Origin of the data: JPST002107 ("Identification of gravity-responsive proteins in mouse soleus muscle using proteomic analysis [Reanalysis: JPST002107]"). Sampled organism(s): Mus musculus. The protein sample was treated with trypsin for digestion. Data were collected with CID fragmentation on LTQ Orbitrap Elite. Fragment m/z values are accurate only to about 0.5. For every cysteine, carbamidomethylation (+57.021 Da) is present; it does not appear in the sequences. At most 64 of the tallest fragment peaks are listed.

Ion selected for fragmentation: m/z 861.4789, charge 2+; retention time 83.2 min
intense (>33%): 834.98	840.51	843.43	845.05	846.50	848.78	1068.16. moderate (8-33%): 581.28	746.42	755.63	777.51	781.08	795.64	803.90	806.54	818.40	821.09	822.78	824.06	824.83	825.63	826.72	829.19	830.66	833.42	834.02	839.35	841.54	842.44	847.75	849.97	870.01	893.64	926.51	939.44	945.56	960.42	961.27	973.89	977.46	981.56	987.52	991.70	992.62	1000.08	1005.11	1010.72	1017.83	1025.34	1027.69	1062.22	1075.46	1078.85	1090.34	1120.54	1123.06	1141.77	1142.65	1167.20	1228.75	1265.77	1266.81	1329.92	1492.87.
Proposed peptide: TKYTSPVDMLGVVLAK (probable)
Modifications: none | Error: -0.1 ppm | Intensity explained: 14% | Cleavages seen: 6 of 15 | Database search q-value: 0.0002 | Taxon: Mus musculus | Order not fixed by the main ion series: T1-K2, P6-V7, M9-K16
Ions assigned:
- 830.66: y8
- 945.56: y9
- 1141.77: y11
- 1228.75: y12
- 1329.92: y13
- 1492.87: y14
- 581.28: b5
- 777.51: b7
- 1027.69: y10-NH3
- 1142.65: y11 isotope